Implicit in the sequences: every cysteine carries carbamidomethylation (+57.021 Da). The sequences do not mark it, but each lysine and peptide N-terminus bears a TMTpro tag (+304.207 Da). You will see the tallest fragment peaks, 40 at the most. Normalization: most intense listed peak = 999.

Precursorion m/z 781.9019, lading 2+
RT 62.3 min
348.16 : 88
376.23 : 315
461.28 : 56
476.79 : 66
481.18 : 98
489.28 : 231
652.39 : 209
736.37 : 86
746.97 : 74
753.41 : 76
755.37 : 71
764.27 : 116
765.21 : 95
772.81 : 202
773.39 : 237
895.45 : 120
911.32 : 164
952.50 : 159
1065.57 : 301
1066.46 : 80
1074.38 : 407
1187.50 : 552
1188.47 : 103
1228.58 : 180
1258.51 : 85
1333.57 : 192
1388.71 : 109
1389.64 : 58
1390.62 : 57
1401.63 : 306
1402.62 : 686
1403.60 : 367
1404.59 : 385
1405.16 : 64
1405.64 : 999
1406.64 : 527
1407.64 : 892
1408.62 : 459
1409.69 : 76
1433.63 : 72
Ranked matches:
- ALYENGLYCR 0.99
Formula: C63[13C]7H108N16[15N]2O20S | Calculated mass: 1561.7884 Da | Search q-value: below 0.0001 | Residues the ladder does not order: E4-N5
Interpreted peaks:
911.32	y7
1074.38	y8
1187.50	y9
376.23	b1
489.28	b2
652.39	b3
895.45	b5
952.50	b6
1065.57	b7
1228.58	b8
1388.71	b9
481.18	y3-NH3
348.16	a1
461.28	a2
753.41	a4
772.81	prec-H2O++
1066.46	b7 iso1
1188.47	y9 iso1
1389.64	b9 iso1

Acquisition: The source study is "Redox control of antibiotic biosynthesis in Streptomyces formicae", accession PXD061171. Derived from Streptomyces formicae. The study examines how the formicamycin biosynthetic gene cluster in Streptomyces formicae is regulated by its pathway-specific regulators, including the redox-sensitive MarR-family repressor ForJ. Whole-cell proteomics compared wild type with a forJ deletion mutant grown on solid medium, using TMT16plex multiplexing with high-pH reversed-phase fractionation. The sample: material: whole-cell biomass; medium: SFM agar; time: 5 days growth. The peptides result from digestion with trypsin. The peptide ions were fragmented by CID; the mass spectrometer was Orbitrap Eclipse. Fragments were measured at unit resolution, so match them within 0.5 m/z.